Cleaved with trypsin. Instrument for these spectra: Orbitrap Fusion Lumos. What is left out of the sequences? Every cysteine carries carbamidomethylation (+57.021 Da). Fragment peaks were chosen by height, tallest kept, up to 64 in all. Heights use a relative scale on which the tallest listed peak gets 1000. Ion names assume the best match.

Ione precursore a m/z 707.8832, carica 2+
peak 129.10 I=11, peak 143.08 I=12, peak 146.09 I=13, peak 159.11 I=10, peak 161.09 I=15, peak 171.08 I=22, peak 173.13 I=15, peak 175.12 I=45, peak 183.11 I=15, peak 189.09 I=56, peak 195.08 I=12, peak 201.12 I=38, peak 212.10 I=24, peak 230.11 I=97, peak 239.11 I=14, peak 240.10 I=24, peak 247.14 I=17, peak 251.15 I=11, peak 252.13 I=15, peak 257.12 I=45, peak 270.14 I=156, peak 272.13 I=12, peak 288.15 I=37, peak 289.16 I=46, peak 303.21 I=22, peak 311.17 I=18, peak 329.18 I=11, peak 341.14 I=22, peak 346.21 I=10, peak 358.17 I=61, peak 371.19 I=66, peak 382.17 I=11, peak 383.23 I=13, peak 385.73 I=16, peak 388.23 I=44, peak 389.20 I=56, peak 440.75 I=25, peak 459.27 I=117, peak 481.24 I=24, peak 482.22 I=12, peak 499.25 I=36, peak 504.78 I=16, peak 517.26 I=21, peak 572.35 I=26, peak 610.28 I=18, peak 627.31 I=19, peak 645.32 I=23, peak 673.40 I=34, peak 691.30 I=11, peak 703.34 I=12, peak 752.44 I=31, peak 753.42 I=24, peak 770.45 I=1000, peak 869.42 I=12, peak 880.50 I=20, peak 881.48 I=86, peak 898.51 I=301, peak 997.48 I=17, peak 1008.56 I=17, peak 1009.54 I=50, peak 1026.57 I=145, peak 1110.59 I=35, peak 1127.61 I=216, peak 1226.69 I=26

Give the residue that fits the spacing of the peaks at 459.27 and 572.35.
gap=113.08; residue=leucine or isoleucine (L/I); residue mass=113.08

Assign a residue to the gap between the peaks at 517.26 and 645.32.
The separation is 128.06, consistent with glutamine (Q) at residue mass 128.06.

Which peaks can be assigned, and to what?
y(1) = 175.12; y(2) = 289.16; y(3) = 388.23; y(4) = 459.27; y(5) = 572.35; y(6) = 673.40; y(7) = 770.45; y(7)²⁺ = 385.73; y(8) = 898.51; y(9) = 1026.57; y(10) = 1127.61; y(11) = 1226.69; b(2) = 189.09; b(3) = 288.15; b(4) = 389.20; b(5) = 517.26; b(6) = 645.32; y(2)-NH3 = 272.13; y(7)-H2O = 752.44; y(7)-NH3 = 753.42; y(8)-H2O = 880.50; y(8)-NH3 = 881.48; y(8)-H2O²⁺ = 440.75; y(9)-H2O = 1008.56; y(9)-H2O²⁺ = 504.78; y(10)-NH3 = 1110.59; b(2)-H2O = 171.08; b(3)-H2O = 270.14; b(4)-H2O = 371.19; b(5)-H2O = 499.25; b(6)-H2O = 627.31; a(2) = 161.09; internal VT-CO = 173.13; internal VT-H2O = 183.11; internal VT = 201.12; internal TQ-H2O = 212.10; internal TQ = 230.11; internal QQ = 257.12; internal VTQ-H2O = 311.17; internal VTQ = 329.18; internal TQQ = 358.17; internal PTIA = 383.23

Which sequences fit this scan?
TSVTQQPTIAVNR, probability 0.99